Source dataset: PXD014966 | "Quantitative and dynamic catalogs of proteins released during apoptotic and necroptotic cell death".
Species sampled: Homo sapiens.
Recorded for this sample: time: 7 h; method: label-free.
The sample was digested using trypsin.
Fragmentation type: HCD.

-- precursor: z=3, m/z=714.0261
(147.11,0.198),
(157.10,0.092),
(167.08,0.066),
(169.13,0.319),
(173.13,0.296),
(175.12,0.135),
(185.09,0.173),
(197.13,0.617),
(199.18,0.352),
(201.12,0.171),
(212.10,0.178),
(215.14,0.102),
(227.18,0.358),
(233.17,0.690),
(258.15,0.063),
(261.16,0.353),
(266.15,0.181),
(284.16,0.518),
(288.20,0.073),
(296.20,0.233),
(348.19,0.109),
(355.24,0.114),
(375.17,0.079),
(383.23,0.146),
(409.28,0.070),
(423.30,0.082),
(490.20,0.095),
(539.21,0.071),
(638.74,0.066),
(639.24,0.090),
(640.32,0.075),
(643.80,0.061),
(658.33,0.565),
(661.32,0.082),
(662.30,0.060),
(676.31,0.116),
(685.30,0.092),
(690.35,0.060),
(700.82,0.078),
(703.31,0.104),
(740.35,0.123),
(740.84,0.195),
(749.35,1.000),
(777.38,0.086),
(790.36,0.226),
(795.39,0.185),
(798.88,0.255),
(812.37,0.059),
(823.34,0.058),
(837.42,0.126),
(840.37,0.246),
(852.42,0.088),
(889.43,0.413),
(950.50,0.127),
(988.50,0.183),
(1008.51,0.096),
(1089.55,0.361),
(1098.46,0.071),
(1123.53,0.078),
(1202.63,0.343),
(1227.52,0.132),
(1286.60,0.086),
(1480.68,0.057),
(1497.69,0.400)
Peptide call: FLSPVVPNYDNVHPNYHK
Estimated probability: 0.99
Not ruled out: none close
Modifications: none; Chemical formula: C100H142N26O27; Theoretical neutral mass: 2139.0538 Da; Bond coverage: 11 of 17; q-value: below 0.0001; Protein: Eukaryotic translation initiation factor 3 subunit L (EIF3L, Q9Y262); Observed mass: 2139.056 Da; Residues whose order the peaks leave open: F1-L2, P4-V5, N11-V12, P14-H17
Ions assigned:
* 147.11 = y1
* 233.17 = a2
* 261.16 = b2
* 266.15 = int. SPV-H2O
* 284.16 = int. SPV
* 296.20 = int. PVV
* 348.19 = b3
* 375.17 = int. PNY
* 383.23 = int. SPVV
* 490.20 = int. PNYD
* 643.80 = y10++
* 658.33 = y5
* 700.82 = y11++
* 703.31 = int. PNYDNV
* 740.35 = y12-H2O++
* 740.84 = y12-NH3++
* 749.35 = y12++
* 790.36 = y13-NH3++
* 795.39 = y6
* 798.88 = y13++
* 988.50 = y17-NH3++
* 1008.51 = y8
* 1123.53 = y9
* 1286.60 = y10
* 1497.69 = y12